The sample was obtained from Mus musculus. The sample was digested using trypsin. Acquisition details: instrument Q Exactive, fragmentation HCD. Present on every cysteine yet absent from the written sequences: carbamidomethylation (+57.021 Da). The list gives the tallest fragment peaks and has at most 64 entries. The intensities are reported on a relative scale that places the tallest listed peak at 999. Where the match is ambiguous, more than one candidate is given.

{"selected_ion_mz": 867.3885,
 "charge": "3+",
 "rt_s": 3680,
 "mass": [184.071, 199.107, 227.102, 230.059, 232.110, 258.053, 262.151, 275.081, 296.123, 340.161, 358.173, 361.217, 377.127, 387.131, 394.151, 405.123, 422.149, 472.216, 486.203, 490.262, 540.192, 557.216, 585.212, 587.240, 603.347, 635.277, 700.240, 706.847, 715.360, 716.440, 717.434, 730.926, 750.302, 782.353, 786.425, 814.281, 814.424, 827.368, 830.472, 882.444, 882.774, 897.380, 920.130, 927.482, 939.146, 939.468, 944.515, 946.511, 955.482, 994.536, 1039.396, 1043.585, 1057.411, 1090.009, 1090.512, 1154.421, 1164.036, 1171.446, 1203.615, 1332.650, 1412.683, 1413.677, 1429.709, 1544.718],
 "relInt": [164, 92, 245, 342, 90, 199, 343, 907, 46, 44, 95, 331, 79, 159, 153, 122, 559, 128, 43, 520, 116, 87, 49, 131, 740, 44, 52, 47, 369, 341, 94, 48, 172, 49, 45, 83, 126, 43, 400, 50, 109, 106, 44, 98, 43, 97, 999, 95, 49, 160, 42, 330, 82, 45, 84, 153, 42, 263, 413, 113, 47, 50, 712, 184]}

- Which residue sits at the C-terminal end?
  R, that is, arginine.

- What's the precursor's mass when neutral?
  Result 2599.144 Da; calc: (m/z − 1.00728) × 3.

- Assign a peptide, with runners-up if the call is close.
  - CNFYDNK(gg)DPECVNNLLEVSR, 99%

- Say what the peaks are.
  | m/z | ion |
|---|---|
| 199.107 | internal PE-CO |
| 227.102 | internal PE |
| 258.053 | b2-NH3 |
| 262.151 | y2 |
| 275.081 | b2 |
| 358.173 | internal K(gg)D |
| 361.217 | y3 |
| 387.131 | internal PEC |
| 394.151 | a3 |
| 405.123 | b3-NH3 |
| 422.149 | b3 |
| 472.216 | internal DNK(gg) |
| 486.203 | internal PECV |
| 490.262 | y4 |
| 557.216 | a4 |
| 585.212 | b4 |
| 587.240 | internal DNK(gg)D |
| 603.347 | y5 |
| 635.277 | internal YDNK(gg) |
| 700.240 | b5 |
| 706.847 | y12-NH3^2 |
| 715.360 | y12^2 |
| 814.281 | b6 |
| 830.472 | y7 |
| 927.482 | y8-NH3 |
| 944.515 | y8 |
| 1039.396 | b7-NH3 |
| 1043.585 | y9 |
| 1090.009 | y17^2 |
| 1090.512 | y17^2+i |
| 1154.421 | b8-NH3 |
| 1171.446 | b8 |
| 1203.615 | y10 |
| 1332.650 | y11 |
| 1412.683 | y12-NH3 |
| 1413.677 | y12-NH3+i |
| 1429.709 | y12 |

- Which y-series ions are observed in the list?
  y2, y3, y4, y5, y7, y8, y9, y10, y11, y12 and y17.

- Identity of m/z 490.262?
  m/z 490.262 is labelled y4, which refers to the last 4 residues (EVSR), charge 1+.